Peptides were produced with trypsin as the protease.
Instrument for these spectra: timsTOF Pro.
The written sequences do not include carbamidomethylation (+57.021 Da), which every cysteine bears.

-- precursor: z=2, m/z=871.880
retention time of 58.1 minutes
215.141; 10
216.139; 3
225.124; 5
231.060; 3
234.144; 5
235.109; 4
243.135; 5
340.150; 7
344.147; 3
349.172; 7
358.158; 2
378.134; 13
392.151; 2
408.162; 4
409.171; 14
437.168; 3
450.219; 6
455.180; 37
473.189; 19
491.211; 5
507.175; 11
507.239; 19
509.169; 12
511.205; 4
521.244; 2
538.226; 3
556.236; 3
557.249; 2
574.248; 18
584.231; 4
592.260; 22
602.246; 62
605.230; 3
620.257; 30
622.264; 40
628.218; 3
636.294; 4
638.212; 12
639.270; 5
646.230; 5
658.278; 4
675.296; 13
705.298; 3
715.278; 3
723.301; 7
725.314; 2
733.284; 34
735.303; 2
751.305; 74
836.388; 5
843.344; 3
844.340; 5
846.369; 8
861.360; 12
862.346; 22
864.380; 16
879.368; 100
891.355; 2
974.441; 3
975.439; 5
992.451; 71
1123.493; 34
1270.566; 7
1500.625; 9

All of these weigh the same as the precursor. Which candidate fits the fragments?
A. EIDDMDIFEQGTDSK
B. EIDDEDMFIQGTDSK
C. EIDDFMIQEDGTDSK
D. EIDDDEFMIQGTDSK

C, i.e. EIDDFMIQEDGTDSK.

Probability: 0.99
Interpreted peaks: 879.368 y8, 751.305 b6, 992.451 b8, 602.246 b5-H2O, 622.264 y6, 455.180 b4-H2O, 733.284 b6-H2O, 1123.493 y10, 620.257 b5, 592.260 a5, 862.346 y8-NH3, 507.239 y5, 473.189 b4, 864.380 b7, 861.360 y8-H2O, 509.169 int DDFM, 215.141 a2, 1500.625 y13, 846.369 b7-H2O, 349.172 y3, 340.150 b3-H2O, 1270.566 y11, 723.301 a6, 450.219 y4, 225.124 b2-H2O, 836.388 a7, 234.144 y2, 975.439 y9-NH3, 243.135 b2, 491.211 int IDDF, 344.147 int IDD, 231.060 int DD, 605.230 y6-NH3, 974.441 b8-H2O, 358.158 b3